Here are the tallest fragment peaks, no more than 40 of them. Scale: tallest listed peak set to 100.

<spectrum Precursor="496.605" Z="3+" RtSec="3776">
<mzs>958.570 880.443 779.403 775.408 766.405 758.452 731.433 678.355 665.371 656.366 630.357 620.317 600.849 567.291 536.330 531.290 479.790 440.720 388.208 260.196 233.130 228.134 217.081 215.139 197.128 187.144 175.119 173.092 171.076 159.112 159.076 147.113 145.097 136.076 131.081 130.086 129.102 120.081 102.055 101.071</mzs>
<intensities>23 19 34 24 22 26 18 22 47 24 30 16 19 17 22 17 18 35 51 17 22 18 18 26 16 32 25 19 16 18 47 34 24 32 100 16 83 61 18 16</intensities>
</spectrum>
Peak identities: 175.119 -> y1 +R | 630.357 -> y5 | 758.452 -> y6 +K | 958.570 -> y8 +SL | 479.790 -> y8 2+ | 536.330 -> y9 2+ +L | 600.849 -> y10 2+ +E | 665.371 -> y11 2+ +E | 159.076 -> b2 +SA | 656.366 -> y11-H2O 2+ | 131.081 -> a2 | 102.055 -> imm E
Suggested sequence: SAEELSLKNDLLR
ID confidence: 0.99
PTMs: none
Monoisotopic mass: 1486.7991 Da
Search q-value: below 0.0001
Measured neutral mass: 1486.793 Da

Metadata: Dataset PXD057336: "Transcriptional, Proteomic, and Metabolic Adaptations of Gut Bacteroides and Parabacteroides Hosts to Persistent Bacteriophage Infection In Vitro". Digested with trypsin. MS2 spectra: HCD, acquired on Orbitrap Exploris 480.